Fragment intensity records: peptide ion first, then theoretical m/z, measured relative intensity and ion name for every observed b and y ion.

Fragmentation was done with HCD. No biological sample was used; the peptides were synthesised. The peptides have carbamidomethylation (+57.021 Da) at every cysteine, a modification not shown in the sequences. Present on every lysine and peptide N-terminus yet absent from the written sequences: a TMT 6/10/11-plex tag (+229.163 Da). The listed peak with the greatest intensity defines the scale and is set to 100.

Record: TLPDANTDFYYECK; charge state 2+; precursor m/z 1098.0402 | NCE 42
331.218 : 100 <b(1)>
444.302 : 35 <b(2)>
656.382 : 24 <b(4)>
536.306 : 21 <y(2)>
376.276 : 19 <y(1)>
665.349 : 10 <y(3)>
828.412 : 10 <y(4)>
1057.536 : 7 <b(8)>
991.476 : 5 <y(5)>
1138.544 : 4 <y(6)>
841.462 : 2 <b(6)>
541.355 : 1 <b(3)>
1204.605 : 1 <b(9)>

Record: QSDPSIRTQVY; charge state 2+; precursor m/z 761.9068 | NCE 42
560.288 : 100 <b(3)>
963.526 : 93 <y(8)>
744.373 : 24 <b(5)>
358.229 : 22 <b(1)>
445.261 : 12 <b(2)>
666.357 : 10 <y(5)>
857.457 : 6 <b(6)>
182.081 : 5 <y(1)>
621.836 : 3 <b(9)(2+)>
779.441 : 3 <y(6)>
281.150 : 2 <y(2)>
507.283 : 2 <b(7)(2+)>
1165.585 : 2 <y(10)>
866.473 : 1 <y(7)>

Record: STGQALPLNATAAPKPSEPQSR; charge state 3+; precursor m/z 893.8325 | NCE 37
787.451 : 100 <b(6)>
674.367 : 69 <b(5)>
487.262 : 38 <y(4)>
1254.700 : 38 <y(9)>
627.854 : 36 <y(9)(2+)>
800.390 : 31 <y(7)>
603.330 : 28 <b(4)>
663.372 : 16 <y(10)(2+)>
947.023 : 16 <y(16)(2+)>
1325.737 : 11 <y(10)>
317.202 : 8 <b(1)>
997.588 : 8 <b(8)>
1396.775 : 8 <y(11)>
175.119 : 7 <y(1)>
475.271 : 6 <b(3)>
698.891 : 6 <y(11)(2+)>
940.554 : 6 <b(15)(2+)>
418.250 : 5 <b(2)>
749.415 : 5 <y(12)(2+)>
1182.668 : 5 <b(10)>
1497.822 : 5 <y(12)>
841.955 : 4 <y(14)(2+)>
1097.118 : 4 <b(18)(2+)>
1111.631 : 4 <b(9)>
1425.790 : 4 <b(13)>
1893.039 : 4 <y(16)>
784.933 : 3 <y(13)(2+)>
1157.648 : 3 <y(8)>
1354.753 : 3 <b(12)>
1568.859 : 3 <y(13)>
1682.902 : 3 <y(14)>
262.151 : 2 <y(2)>
616.305 : 2 <y(5)>
1003.565 : 2 <y(17)(2+)>
1039.084 : 2 <y(18)(2+)>
1253.189 : 2 <b(21)(2+)>
1283.716 : 2 <b(11)>
703.337 : 1 <y(6)>

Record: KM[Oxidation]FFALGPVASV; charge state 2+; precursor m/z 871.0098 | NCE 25
768.954 : 100 <b(10)(2+)>
733.436 : 94 <b(9)(2+)>
635.375 : 46 <b(7)(2+)>
812.470 : 46 <b(11)(2+)>
606.864 : 33 <b(6)(2+)>
472.277 : 23 <y(5)>
529.298 : 23 <y(6)>
1212.722 : 14 <b(6)>
1269.743 : 10 <b(7)>
1099.637 : 9 <b(5)>
642.382 : 8 <y(7)>
683.901 : 7 <b(8)(2+)>
205.118 : 4 <y(2)>
276.155 : 4 <y(3)>
587.428 : 4 <b(1)>
1028.600 : 4 <b(4)>
713.419 : 3 <y(8)>
881.532 : 2 <b(3)>
1465.864 : 1 <b(9)>

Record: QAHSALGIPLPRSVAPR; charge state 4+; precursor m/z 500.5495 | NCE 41
429.266 : 100 <b(2)>
358.229 : 96 <b(1)>
283.666 : 56 <b(3)(2+)>
327.182 : 51 <b(4)(2+)>
496.804 : 32 <y(9)(2+)>
175.119 : 29 <y(1)>
529.309 : 20 <y(5)>
581.856 : 19 <y(11)(2+)>
362.701 : 15 <b(5)(2+)>
391.735 : 14 <y(7)(2+)>
272.172 : 11 <y(2)>
566.325 : 11 <b(3)>
638.398 : 10 <y(12)(2+)>
447.753 : 8 <b(7)(2+)>
343.209 : 6 <y(3)>
673.917 : 6 <y(13)(2+)>
717.433 : 6 <y(14)(2+)>
992.600 : 6 <y(9)>
442.277 : 5 <y(4)>
653.357 : 5 <b(4)>
388.240 : 4 <y(11)(3+)>
419.243 : 4 <b(6)(2+)>
553.346 : 4 <y(10)(2+)>
724.394 : 4 <b(5)>
782.463 : 4 <y(7)>
894.500 : 3 <b(7)>
609.364 : 2 <b(10)(2+)>

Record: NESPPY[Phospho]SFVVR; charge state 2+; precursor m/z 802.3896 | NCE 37
560.288 : 100 <b(3)>
473.256 : 77 <b(2)>
175.119 : 73 <y(1)>
1044.491 : 67 <y(8)>
344.213 : 42 <b(1)>
274.187 : 25 <y(2)>
1131.523 : 24 <y(9)>
947.439 : 12 <y(7)>
373.256 : 11 <y(3)>
1429.660 : 10 <b(10)>
1231.523 : 9 <b(8)>
520.324 : 7 <y(4)>
754.393 : 7 <b(5)>
1084.455 : 7 <b(7)>
1330.592 : 7 <b(9)>
522.749 : 6 <y(8)(2+)>
657.341 : 6 <b(4)>
607.356 : 5 <y(5)>
997.423 : 5 <b(6)>
1260.566 : 5 <y(10)>
850.386 : 3 <y(6)>

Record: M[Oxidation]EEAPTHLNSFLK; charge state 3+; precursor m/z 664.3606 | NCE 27
521.247 : 100 <b(7)(2+)>
837.503 : 89 <y(5)>
577.789 : 57 <b(8)(2+)>
634.811 : 56 <b(9)(2+)>
723.460 : 47 <y(4)>
489.360 : 46 <y(2)>
376.276 : 45 <y(1)>
636.428 : 31 <y(3)>
904.428 : 31 <b(6)>
950.587 : 31 <y(6)>
678.327 : 28 <b(10)(2+)>
544.327 : 24 <y(7)(2+)>
706.328 : 19 <b(4)>
751.861 : 10 <b(11)(2+)>
808.403 : 8 <b(12)(2+)>
678.896 : 5 <y(10)(2+)>
1041.487 : 5 <b(7)>
506.248 : 3 <b(2)>

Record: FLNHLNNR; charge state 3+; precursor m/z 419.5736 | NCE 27
403.205 : 100 <y(3)>
604.366 : 95 <b(3)>
516.289 : 87 <y(4)>
371.216 : 64 <b(4)(2+)>
327.178 : 38 <y(5)(2+)>
175.119 : 26 <y(1)>
490.323 : 21 <b(2)>
377.239 : 13 <b(1)>
741.424 : 13 <b(4)>
427.758 : 10 <b(5)(2+)>
653.348 : 10 <y(5)>
289.162 : 5 <y(2)>
484.779 : 5 <b(6)(2+)>
384.199 : 3 <y(6)(2+)>